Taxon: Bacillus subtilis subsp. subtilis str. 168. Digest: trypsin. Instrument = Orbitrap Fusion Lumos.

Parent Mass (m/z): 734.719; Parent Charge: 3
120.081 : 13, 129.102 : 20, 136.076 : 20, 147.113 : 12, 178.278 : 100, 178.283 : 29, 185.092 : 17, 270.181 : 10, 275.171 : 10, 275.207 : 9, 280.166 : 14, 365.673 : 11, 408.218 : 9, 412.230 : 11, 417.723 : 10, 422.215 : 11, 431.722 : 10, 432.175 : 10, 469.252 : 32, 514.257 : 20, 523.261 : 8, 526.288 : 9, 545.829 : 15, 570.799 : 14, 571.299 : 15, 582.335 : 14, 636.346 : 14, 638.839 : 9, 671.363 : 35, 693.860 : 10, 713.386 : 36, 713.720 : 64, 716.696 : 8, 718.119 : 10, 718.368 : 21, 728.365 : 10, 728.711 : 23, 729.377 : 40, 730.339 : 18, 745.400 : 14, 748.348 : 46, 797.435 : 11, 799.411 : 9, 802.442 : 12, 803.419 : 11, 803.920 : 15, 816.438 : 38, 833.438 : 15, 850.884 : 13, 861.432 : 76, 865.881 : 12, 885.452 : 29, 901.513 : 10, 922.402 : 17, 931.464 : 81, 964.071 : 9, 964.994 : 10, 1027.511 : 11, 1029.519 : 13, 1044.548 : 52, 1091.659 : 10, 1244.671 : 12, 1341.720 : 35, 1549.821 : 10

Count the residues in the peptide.
19 residues.

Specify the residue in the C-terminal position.
Lysine (K).

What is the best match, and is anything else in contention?
- RPM[+15.9949]LM[+15.9949]SLPSILDAYIGHQK (99%)

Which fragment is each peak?
129.102 is y1-H2O+, 136.076 is imm. Y, 147.113 is y1+, 185.092 is int. PS, 275.171 is y2+, 365.673 is b6-H2O++, 412.230 is y3+, 422.215 is b7-H2O++, 469.252 is y4+, 514.257 is b9-H2O++, 523.261 is b9++, 526.288 is int. PSILD, 570.799 is b10-H2O++, 571.299 is b10-H2O++ iso1, 582.335 is y5+, 636.346 is b11++, 671.363 is y12++, 693.860 is b12++, 713.386 is parent-CH4SO+++, 713.720 is parent-CH4SO+++ iso1, 728.711 is parent-H2O+++, 729.377 is b13++, 730.339 is b6-H2O+, 745.400 is y6+, 748.348 is b6+, 797.435 is b7-CH4SO+, 799.411 is y7-NH3+, 816.438 is y7+, 833.438 is a7+, 861.432 is b7+, 931.464 is y8+, 1027.511 is b9-H2O+, 1044.548 is y9+, 1244.671 is y11+, 1341.720 is y12+

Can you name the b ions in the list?
b6, b7, b9, b11, b12 and b13.

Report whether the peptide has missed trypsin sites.
No missed sites.